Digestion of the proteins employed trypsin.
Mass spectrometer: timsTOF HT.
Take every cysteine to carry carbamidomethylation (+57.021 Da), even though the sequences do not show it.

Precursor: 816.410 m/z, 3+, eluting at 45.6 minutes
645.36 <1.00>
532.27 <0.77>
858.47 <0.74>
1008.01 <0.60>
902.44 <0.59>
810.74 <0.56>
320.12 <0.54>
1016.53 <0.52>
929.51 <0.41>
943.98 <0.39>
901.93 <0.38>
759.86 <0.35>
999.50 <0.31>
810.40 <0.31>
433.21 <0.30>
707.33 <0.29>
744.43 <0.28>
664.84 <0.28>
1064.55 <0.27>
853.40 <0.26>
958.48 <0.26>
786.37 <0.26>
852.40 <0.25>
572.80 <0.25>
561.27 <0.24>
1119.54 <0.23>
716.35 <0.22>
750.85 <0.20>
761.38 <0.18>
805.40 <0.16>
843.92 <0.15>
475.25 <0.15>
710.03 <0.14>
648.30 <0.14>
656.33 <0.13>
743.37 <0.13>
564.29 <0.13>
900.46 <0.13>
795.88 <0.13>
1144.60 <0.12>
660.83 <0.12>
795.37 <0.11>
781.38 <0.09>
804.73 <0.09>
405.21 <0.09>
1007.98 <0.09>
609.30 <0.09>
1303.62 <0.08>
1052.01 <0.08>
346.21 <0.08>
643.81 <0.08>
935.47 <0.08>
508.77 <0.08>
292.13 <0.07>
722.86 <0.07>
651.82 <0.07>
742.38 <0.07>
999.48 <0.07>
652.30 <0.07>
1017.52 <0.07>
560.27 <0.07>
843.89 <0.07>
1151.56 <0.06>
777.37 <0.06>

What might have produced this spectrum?
N(deam)GFIQSLKDDPSQSANVLGEAQK, 98%

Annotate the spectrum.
{"346.21": "y3", "475.25": "y4", "532.27": "y5", "645.36": "y6", "744.43": "y7", "858.47": "y8", "929.51": "y9", "1016.53": "y10", "508.77": "y10++", "1144.60": "y11", "572.80": "y11++", "664.84": "y13++", "843.92": "y16++", "900.46": "y17++", "943.98": "y18++", "1008.01": "y19++", "1064.55": "y20++", "710.03": "y20+++", "320.12": "b3", "433.21": "b4", "561.27": "b5", "648.30": "b6", "761.38": "b7", "1119.54": "b10", "560.27": "b10++", "1303.62": "b12", "716.35": "b13++", "759.86": "b14++", "795.37": "b15++", "852.40": "b16++", "901.93": "b17++", "958.48": "b18++", "999.50": "y10-NH3", "564.29": "y11-NH3++", "656.33": "y13-NH3++", "935.47": "y18-NH3++", "743.37": "b7-H2O", "707.33": "b13-H2O++", "750.85": "b14-H2O++", "786.37": "b15-H2O++", "843.89": "b16-NH3++", "292.13": "a3", "810.40": "prec-H2O+++", "810.74": "prec-NH3+++", "795.88": "b15++ isotope", "902.44": "b17++ isotope"}